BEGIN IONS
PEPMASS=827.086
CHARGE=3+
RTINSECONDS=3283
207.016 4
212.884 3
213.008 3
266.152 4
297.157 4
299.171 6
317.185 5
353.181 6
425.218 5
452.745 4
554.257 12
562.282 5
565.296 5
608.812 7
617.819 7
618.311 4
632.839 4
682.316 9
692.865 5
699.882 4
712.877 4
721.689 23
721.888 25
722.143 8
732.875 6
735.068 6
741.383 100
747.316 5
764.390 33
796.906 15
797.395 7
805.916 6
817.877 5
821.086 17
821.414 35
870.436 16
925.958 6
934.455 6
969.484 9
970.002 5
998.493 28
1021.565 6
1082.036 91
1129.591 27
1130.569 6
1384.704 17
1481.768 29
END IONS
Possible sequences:
1. STKPQAQEQPPASPEALRGC(+57.02)GAAK, probability 0.90
Modified residues: carbamidomethylation on C20; Molecular formula: C103H171N33O36S; Matched intensity: 76%; Species: Mus musculus; Precursor neutral mass: 2478.236 Da; Cleavage: one end was not made by the enzyme
Identified fragments: internal PPA at 266.15; internal PQA at 297.16; b3-H2O at 299.17; b3 at 317.19; internal PPAS at 353.18; internal PQAQ at 425.22; internal PQAQE at 554.26; y11^2 at 565.30; y12^2 at 608.81; internal PQAQEQ at 682.32; y14^2 at 692.87; y15-NH3^2 at 732.88; b7 at 741.38; y22^3 at 764.39; y16-NH3^2 at 796.91; p-H2O^3 at 821.09; p-NH3^3 at 821.41; b8 at 870.44; y19^2 at 969.48; b9 at 998.49; y21^2 at 1082.04; y11 at 1129.59; y14 at 1384.70; y15 at 1481.77

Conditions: Derived from Mus musculus. Proteins extracted in 4% SDS, acetone precipitated, reduced/alkylated, LysC/trypsin digested, SDB-RPS StageTip desalted; Easy nLC 1000 with 50 cm C18 column, 240 min gradient, Q Exactive Plus DDA top10 HCD; MaxQuant LFQ. Experimental condition: material: primary hepatocytes; genotype: liver-specific Cluh knockout. The peptides come from proteins digested with trypsin. The fragmentation method was HCD.